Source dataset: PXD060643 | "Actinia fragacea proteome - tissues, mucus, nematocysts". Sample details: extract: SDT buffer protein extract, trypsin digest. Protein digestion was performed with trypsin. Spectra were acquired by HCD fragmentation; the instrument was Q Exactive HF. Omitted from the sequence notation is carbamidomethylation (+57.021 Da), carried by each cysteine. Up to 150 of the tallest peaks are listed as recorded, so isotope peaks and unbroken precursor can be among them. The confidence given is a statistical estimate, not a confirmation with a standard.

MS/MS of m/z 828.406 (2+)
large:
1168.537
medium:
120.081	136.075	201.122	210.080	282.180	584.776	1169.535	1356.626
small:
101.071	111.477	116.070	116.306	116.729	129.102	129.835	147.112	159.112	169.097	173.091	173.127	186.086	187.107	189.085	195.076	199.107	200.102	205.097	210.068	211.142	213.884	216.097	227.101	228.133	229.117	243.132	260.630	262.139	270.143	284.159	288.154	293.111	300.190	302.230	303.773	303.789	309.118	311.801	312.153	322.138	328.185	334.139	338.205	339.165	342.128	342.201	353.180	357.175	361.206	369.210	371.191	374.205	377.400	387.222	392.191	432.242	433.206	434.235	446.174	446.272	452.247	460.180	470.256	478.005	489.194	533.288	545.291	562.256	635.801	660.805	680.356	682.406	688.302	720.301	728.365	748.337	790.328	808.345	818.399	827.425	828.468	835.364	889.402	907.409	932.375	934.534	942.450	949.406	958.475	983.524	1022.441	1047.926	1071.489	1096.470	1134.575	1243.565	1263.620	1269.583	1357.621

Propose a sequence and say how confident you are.
VSLSTPEDFFTAVDK
Confidence in the match: 99%
Alternatives: none

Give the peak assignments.
1168.537 y_10, 282.180 b_3-H2O, 1169.535 y_10 M+1, 584.776 y_10²⁺, 120.081 immonium F, 1356.626 y_12, 187.107 b_2, 1269.583 y_11, 262.139 y_2, 533.288 y_5, 1357.621 y_12 M+1, 369.210 b_4-H2O, 270.143 int. SLS-H2O, 342.128 int. PED, 147.112 y_1, 942.450 y_8, 300.190 b_3, 432.242 y_4, 1071.489 y_9, 361.206 y_3, 169.097 b_2-H2O, 680.356 y_6, 470.256 b_5-H2O, 129.102 y_1-H2O, 159.112 a_2, 387.222 b_4, 489.194 int. PEDF, 288.154 int. SLS

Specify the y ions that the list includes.
y1, y2, y3, y4, y5, y6, y8, y9, y10, y11 and y12.

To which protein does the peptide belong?
alpha-mannosidase (LOC116306334, A0A6P8J3R6, Actinia tenebrosa), residues 491 to 505.